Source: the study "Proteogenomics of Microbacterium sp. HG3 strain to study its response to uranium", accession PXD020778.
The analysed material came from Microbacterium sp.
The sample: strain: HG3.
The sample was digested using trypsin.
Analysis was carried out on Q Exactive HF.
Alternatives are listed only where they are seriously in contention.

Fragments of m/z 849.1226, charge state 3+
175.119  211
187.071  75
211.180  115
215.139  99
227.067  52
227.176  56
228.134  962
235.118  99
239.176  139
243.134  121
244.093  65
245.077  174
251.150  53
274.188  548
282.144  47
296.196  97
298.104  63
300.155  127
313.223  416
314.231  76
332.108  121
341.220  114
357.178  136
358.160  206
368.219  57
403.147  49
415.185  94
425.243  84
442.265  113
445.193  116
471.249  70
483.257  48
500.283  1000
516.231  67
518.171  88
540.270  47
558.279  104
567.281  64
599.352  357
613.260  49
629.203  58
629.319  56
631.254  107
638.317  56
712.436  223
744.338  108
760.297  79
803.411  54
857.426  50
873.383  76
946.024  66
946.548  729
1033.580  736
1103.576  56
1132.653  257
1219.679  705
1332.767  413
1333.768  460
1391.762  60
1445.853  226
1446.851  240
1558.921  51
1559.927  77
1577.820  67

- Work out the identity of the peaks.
  y1 +R	175.119
y2 +V	274.188
y4 +PE	500.283
y5 +V	599.352
y6 +L	712.436
y8 +PH	946.548
y9 +S	1033.580
y10 +V	1132.653
y11 +S	1219.679
y12 +L	1332.767
y13 +L	1445.853
y14 +L	1558.921
b3 +GIG	228.134
b4 +L	341.220
y4-17	483.257
b6-18	567.281
b7-18	638.317
a4	313.223
DA internal	187.071
LE-28 internal	215.139
ED-18 internal	227.067
LL internal	227.176
PH internal	235.118
LE internal	243.134
ED internal	245.077
HL internal	251.150
GLE-18 internal	282.144
GLE internal	300.155
SDE internal	332.108
LED internal	358.160
EDAS internal	403.147
GLED internal	415.185
VPEV internal	425.243
SDEL internal	445.193
y12+i	1333.768
y13+i	1446.851
y14+i	1559.927

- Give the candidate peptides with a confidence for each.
  1) GIGLEDASDELLLSVSPHLVPEVR (0.99)

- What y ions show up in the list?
  y1, y2, y4, y5, y6, y8, y9, y10, y11, y12, y13 and y14.